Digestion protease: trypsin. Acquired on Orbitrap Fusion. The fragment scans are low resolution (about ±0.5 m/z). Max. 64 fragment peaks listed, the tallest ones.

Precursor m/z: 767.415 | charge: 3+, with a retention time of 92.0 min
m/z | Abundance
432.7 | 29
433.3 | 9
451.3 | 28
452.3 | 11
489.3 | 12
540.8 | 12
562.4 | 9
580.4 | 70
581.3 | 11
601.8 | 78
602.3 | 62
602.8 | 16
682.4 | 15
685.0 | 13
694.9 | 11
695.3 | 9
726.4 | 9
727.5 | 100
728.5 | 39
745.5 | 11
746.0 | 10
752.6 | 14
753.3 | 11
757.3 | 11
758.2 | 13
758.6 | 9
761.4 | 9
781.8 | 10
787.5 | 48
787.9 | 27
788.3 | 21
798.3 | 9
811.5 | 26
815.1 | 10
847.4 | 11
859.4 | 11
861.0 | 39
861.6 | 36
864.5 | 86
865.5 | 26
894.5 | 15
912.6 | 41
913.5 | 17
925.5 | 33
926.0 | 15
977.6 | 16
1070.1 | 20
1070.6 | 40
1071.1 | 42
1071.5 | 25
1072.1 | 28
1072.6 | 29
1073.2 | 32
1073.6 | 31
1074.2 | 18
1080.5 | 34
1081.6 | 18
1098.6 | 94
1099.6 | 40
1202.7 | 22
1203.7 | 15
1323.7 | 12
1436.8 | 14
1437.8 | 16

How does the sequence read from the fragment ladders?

With m/z 767.415 and charge 3+, the precursor has a neutral mass of 2299.223 Da.

Starting from water plus a proton (19.018), the y series reads from the C-terminus:
y1 451.3: +432.3 = K(+304.21)
y2 580.4: +129.1 = E
y3 727.5: +147.1 = F
y4 864.5: +137.0 = H
y5 977.6: +113.1 = L/I
y7 1202.7: +225.1 = a gap, perhaps P + Q
Last y ion to whole peptide (MH+): 1097.5 = an open gap

b fragments, read from the N-terminus, starting with one proton (1.007):
b? 682.4: +681.4 = an open gap
b? 811.5: +129.1 = E
b? 912.6: +101.1 = T
b? 1098.6: +186.0 = W
b? 1323.7: +225.1 = a gap, perhaps P + Q
b? 1436.8: +113.1 = L/I

The steps fix [gap 681.4]ETW[gap 225.1]LHFEK[TMTpro], where a mass stands for residues that they leave open. Read L as L or I.

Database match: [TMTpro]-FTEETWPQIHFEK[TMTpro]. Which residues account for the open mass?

681.4 = [TMTpro]-FTE (calculated 681.366)
225.1 = PQ (calculated 225.111)
The peptide's calculated mass is 2299.213 Da.

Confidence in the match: high, 99%
Identified fragments:
ion	m/z
y1	451.3
y2	580.4
y3	727.5
y4	864.5
y4^2	432.7
y5	977.6
y5^2	489.3
y7	1202.7
y7^2	601.8
y8^2	694.9
y9^2	745.5
b3	682.4
b4	811.5
b5	912.6
b6	1098.6
b8	1323.7
b9	1436.8
b10^2	787.5
b11^2	861.0
y2-H2O	562.4
b5-H2O	894.5
b6-H2O	1080.5
b12^2 or y12^2	925.5
precursor-H2O^3	761.4
y2 M+1	581.3
y3 M+1	728.5
y4 M+1	865.5
b5 M+1	913.5
b6-H2O M+1	1081.6
b6 M+1	1099.6
y7 M+1	1203.7
b9 M+1	1437.8